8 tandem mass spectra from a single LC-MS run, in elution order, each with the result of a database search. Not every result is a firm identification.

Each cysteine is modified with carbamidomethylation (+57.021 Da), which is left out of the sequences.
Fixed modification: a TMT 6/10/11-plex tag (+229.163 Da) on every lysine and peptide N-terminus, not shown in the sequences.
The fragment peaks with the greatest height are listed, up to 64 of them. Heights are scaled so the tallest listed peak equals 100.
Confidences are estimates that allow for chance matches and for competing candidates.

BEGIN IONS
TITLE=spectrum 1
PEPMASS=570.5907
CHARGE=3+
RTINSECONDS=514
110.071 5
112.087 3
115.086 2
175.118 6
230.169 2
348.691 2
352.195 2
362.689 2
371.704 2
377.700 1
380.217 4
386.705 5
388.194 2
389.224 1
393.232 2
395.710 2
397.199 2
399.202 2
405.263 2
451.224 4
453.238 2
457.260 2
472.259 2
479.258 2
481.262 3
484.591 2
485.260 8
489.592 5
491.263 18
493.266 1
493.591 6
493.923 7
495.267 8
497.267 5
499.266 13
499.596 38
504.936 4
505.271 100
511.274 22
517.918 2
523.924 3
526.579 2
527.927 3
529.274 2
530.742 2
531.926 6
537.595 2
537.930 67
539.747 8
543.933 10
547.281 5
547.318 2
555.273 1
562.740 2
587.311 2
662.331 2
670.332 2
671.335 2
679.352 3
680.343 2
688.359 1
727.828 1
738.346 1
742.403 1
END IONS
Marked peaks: y(1) +R (175.118), y(5) (547.281), y(6) 2+ +R (352.195), y(5)-H2O (529.274), y(7)-H3PO4 2+ (386.705), y(8)-H3PO4 2+ (451.224), b(3)-H3PO4 (457.260), b(5)-H3PO4 (742.403), b(5)-H3PO4 2+ (371.704), p-H3PO4 3+ (537.930), imm(R-NH3) (112.087), cleaved tag (230.169)
Candidates, best first:
- ASS(+79.97)RES(+79.97)RPSSTR (confidence 25%)
- AS(+79.97)SRES(+79.97)RPSSTR (confidence 20%)
- AS(+79.97)SRESRPSS(+79.97)TR (confidence 10%)
- AS(+79.97)SRESRPS(+79.97)STR (confidence 10%)
- something unlisted (confidence 35%)
The fragments leave the site open.
Measured neutral mass: 1708.750 Da

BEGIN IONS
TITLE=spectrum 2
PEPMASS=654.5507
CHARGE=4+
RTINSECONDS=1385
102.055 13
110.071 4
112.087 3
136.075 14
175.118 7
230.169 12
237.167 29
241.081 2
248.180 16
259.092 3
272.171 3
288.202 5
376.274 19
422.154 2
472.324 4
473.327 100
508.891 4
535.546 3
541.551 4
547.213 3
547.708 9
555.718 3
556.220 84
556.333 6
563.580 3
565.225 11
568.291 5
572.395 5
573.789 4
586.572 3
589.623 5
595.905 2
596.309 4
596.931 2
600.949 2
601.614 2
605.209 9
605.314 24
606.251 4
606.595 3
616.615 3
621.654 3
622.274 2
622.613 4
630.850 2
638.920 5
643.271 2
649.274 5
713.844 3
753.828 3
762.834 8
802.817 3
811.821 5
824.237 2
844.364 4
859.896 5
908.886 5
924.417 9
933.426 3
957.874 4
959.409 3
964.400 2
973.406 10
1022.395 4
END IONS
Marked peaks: y(1) +K (376.274), y(2) +P (473.327), y(2) 2+ (237.167), y(3) +V (572.395), b(11) 2+ (811.821), b(11) 3+ (541.551), b(12) 3+ +Y (595.905), b(13) 2+ +E (957.874), b(13) 3+ (638.920), b(14) 2+ +E (1022.395), y(8)-H3PO4 2+ (596.309), b(11)-H3PO4 2+ (762.834), b(11)-H2O 2+ (802.817), b(12)-H3PO4 2+ (844.364), b(13)-H3PO4 2+ (908.886), b(14)-H3PO4 2+ (973.406), EE-H2O internal (241.081), EE internal (259.092), EYE internal (422.154), imm(E) (102.055), imm(R-NH3) (112.087), imm(Y) (136.075), cleaved tag (230.169)
Candidates, best first:
- NRSETRS(+79.97)EGS(+79.97)EYEEVPK (confidence 25%)
- NRS(+79.97)ETRS(+79.97)EGSEYEEVPK (confidence 20%)
- NRS(+79.97)ETRSEGS(+79.97)EYEEVPK (confidence 15%)
- NRSET(+79.97)RS(+79.97)EGSEYEEVPK (confidence 15%)
- something unlisted (confidence 25%)
The fragments leave the site open.
Measured neutral mass: 2614.174 Da

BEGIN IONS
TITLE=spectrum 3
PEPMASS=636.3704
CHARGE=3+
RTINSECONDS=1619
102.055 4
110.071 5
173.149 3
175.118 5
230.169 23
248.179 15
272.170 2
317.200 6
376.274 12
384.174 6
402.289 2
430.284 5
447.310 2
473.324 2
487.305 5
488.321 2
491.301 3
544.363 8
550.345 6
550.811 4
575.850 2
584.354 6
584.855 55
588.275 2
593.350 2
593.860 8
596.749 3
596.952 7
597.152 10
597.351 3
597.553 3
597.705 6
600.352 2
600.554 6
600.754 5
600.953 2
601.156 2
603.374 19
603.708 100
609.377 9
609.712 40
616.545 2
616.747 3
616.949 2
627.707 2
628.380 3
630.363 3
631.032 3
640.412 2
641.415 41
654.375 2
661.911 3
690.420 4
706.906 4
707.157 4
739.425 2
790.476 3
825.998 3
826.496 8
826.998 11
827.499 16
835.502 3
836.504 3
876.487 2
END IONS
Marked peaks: y(1) +K (376.274), y(2) +A (447.310), y(3) +P (544.363), y(4) +P (641.415), b(1) +S (317.200), b(2) +I (430.284), b(3) +G (487.305), b(4) +P (584.354), b(7) 2+ +ASK (550.345), y(9)-H3PO4 2+ (661.911), y(10)-H3PO4 2+ (690.420), b(8)-H3PO4 2+ (584.855), a(2) (402.289), p-H3PO4 3+ (603.708), p-H2O 3+ (630.363), cleaved tag (230.169)
Candidates, best first:
- SIGPASKS(+79.97)PPAK (confidence 98%)
PTMs: phosphorylation on S8 | Calculated monoisotopic mass: 1906.0897 Da | Measured neutral mass: 1906.089 Da | Residues the ladder does not order: A5-K7

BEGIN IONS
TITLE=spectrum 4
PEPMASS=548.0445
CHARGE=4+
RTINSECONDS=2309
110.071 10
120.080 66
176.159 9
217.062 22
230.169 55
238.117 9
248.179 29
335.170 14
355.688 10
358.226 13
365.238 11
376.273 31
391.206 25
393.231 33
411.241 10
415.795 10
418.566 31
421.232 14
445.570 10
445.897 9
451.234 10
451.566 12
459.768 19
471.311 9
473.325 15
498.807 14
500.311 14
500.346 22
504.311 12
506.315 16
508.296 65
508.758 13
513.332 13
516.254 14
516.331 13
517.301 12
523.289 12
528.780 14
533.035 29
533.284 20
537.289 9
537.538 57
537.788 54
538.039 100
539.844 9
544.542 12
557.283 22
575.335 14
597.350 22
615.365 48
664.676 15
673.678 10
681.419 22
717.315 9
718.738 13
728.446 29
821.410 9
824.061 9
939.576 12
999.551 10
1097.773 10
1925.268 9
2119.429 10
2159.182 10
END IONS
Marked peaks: y(1) +K (376.273), y(2) +H (513.332), y(4) +PA (681.419), y(7) 2+ +PAS(+79.97) (508.758), y(8) 2+ +P (557.283), b(1) +Q (358.226), b(2) +L (471.311), b(4) +GS (615.365), b(5) +I (728.446), y(6)-H3PO4 2+ (411.241), y(7)-H3PO4 2+ (459.768), y(8)-H3PO4 2+ (508.296), b(4)-H2O (597.350), imm(H) (110.071), imm(F) (120.080), cleaved tag (230.169)
Candidates, best first:
- QLGSIFNSPPAS(+79.97)PAHK (confidence 99%)
PTMs: phosphorylation on S12 | Calculated monoisotopic mass: 2188.1447 Da | Measured neutral mass: 2188.149 Da | Residues the ladder does not order: G3-S4, F6-S8, P10-S12, P13-A14

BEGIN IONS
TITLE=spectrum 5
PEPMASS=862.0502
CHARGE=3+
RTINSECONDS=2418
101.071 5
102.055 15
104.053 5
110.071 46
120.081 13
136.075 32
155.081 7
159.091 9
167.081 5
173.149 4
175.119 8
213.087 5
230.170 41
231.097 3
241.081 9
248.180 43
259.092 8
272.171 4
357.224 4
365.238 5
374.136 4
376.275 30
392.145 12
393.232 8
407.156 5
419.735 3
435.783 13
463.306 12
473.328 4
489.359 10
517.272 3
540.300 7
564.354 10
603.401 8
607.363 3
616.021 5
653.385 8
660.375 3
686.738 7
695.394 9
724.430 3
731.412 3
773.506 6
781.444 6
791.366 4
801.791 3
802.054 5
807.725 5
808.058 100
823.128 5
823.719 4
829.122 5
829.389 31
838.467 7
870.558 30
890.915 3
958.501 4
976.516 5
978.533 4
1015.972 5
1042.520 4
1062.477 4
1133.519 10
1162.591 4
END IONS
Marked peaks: y(1) +R (175.119), b(1) +Y (393.232), b(2) +F (540.300), b(3) +I (653.385), b(4) +Q (781.444), b(5) +G (838.467), b(7) +M(+15.99)G (1042.520), y(3)-H3PO4 (357.224), a(1) (365.238), p-H3PO4 3+ (829.389), imm(Q) (101.071), imm(M) (104.053), imm(F) (120.081), imm(Y) (136.075), cleaved tag (230.170)
Candidates, best first:
- YFIQGM(+15.99)GYMASSCMTRLS(+79.97)R (confidence 65%)
- YFIQGM(+15.99)GYMASSCMT(+79.97)RLSR (confidence 10%)
- YFIQGM(+15.99)GYMASS(+79.97)CMTRLSR (confidence 5%)
- YFIQGM(+15.99)GYMAS(+79.97)SCMTRLSR (confidence 5%)
The fragments leave the site open.
Measured neutral mass: 2583.129 Da

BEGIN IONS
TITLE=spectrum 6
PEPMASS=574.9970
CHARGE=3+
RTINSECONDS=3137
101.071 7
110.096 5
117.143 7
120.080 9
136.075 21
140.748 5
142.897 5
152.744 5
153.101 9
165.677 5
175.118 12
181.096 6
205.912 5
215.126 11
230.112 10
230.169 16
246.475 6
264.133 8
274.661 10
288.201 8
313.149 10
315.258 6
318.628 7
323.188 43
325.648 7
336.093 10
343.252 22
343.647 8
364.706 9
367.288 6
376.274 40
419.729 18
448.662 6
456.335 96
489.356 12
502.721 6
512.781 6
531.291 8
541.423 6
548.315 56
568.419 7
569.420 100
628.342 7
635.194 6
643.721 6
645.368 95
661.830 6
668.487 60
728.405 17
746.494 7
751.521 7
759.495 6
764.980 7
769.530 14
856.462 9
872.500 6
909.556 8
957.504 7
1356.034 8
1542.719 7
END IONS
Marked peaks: y(1) +R (175.118), y(2) +L (288.201), y(4) +PY (548.315), y(4) 2+ (274.661), y(5) +P (645.368), y(5) 2+ (323.188), b(1) +I (343.252), b(2) +L (456.335), b(3) +I (569.420), b(4) +V (668.487), b(5) +T (769.530), y(4)-NH3 (531.291), y(5)-NH3 (628.342), y(6)-H3PO4 (728.405), y(6)-H3PO4 2+ (364.706), y(7)-H3PO4 (856.462), y(8)-H3PO4 (957.504), b(5)-H2O (751.521), a(1) (315.258), a(3) (541.423), TQ internal (230.112), imm(Q) (101.071), imm(Y) (136.075), cleaved tag (230.169)
Candidates, best first:
- ILIVTQT(+79.97)PPYLR (confidence 99%)
PTMs: phosphorylation on T7 | Calculated monoisotopic mass: 1721.9684 Da | Measured neutral mass: 1721.969 Da | Residues the ladder does not order: Q6-T7, P9-Y10

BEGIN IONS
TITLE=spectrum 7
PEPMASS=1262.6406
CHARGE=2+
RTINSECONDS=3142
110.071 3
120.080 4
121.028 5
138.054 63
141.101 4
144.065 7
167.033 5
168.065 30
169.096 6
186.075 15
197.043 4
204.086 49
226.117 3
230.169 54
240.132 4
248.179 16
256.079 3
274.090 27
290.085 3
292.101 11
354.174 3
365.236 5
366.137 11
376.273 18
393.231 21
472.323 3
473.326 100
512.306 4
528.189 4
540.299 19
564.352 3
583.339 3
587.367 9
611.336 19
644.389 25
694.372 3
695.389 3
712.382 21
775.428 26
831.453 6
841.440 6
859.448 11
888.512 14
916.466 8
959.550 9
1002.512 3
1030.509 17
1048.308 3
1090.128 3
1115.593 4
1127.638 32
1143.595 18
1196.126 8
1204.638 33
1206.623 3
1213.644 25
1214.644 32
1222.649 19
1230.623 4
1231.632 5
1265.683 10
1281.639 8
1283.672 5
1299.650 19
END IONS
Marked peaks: y(1) +K (376.273), y(2) +P (473.326), y(3) +N (587.367), y(4) +G (644.389), y(5) +M (775.428), y(6) +I (888.512), y(7) +A (959.550), y(9) +PA (1127.638), b(1) +Y (393.231), b(2) +F (540.299), b(3) +A (611.336), b(4) +T (712.382), b(5) +F (859.448), b(6) +G (916.466), b(7) +N (1030.509), b(8) +L (1143.595), b(9) +S (1230.623), b(4)-H2O (694.372), b(5)-H2O (841.440), b(10)-H3PO4 (1299.650), a(1) (365.236), a(2) (512.306), a(3) (583.339), a(5) (831.453), a(7) (1002.512), p-H3PO4 2+ (1213.644), PA-CO internal (141.101), PA internal (169.096), PAA internal (240.132), imm(F) (120.080), cleaved tag (230.169), b(9) 13C (1231.632)
Candidates, best first:
- YFATFGNLSS(+79.97)PAAIMGNPK (confidence 98%)
PTMs: phosphorylation on S10 | Calculated monoisotopic mass: 2523.2639 Da | Measured neutral mass: 2523.267 Da | Residues the ladder does not order: P11-A12

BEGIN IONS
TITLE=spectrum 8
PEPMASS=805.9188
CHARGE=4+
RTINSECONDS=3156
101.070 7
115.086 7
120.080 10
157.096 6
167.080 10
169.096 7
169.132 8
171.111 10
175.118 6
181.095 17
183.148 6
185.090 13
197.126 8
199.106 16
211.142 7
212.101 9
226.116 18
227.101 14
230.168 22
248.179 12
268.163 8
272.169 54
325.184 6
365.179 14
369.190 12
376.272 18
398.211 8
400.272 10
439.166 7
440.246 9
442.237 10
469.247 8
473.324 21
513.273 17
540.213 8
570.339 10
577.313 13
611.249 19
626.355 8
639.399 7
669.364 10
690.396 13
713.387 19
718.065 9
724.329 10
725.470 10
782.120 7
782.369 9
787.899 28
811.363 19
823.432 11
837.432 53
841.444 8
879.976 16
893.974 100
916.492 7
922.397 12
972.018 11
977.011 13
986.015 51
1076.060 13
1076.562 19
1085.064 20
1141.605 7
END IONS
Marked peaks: y(1) +R (175.118), y(2) +P (272.169), y(3) +S(+79.97) (439.166), y(4) +T (540.213), y(5) +A (611.249), y(6) +L (724.329), y(7) +S (811.363), b(3) +FAE (577.313), b(4) +L (690.396), b(6) +PE (916.492), b(11) 2+ (787.899), b(12) 2+ +V (837.432), b(13) 2+ +L (893.974), b(15) 2+ +PS (986.015), b(17) 2+ +PT (1085.064), b(18) 2+ +L (1141.605), y(4)-H3PO4 (442.237), y(5)-H3PO4 (513.273), y(6)-H3PO4 (626.355), y(7)-H3PO4 (713.387), y(8)-H3PO4 (841.444), y(8)-NH3 (922.397), b(15)-H2O 2+ (977.011), b(17)-H2O 2+ (1076.060), PS-CO internal (157.096), PS-H2O internal (167.080), PT-CO internal (171.111), PT-H2O internal (181.095), LP-CO internal (183.148), PS internal (185.090), PT internal (199.106), LP internal (211.142), PE internal (227.101), PTLQ internal (440.246), imm(Q) (101.070), imm(F) (120.080), cleaved tag (230.168), b(17)-H2O 2+ 13C (1076.562)
Candidates, best first:
- FAELPEFRPEEVLPSPTLQSLATS(+79.97)PR (confidence 98%)
PTMs: phosphorylation on S24 | Calculated monoisotopic mass: 3219.6420 Da | Measured neutral mass: 3219.646 Da | Residues the ladder does not order: F1-E3, P5-E6, F7-E11, P14-S15, P16-T17

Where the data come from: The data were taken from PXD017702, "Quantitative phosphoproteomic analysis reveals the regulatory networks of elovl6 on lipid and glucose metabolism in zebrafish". The sample is from Danio rerio. The sample: material: liver; extract: IMAC phosphopeptide enrichment; tmt mix: wild type and elovl6 knockout livers. Enzyme used for proteolysis: trypsin. Instrument: Q Exactive Plus, HCD.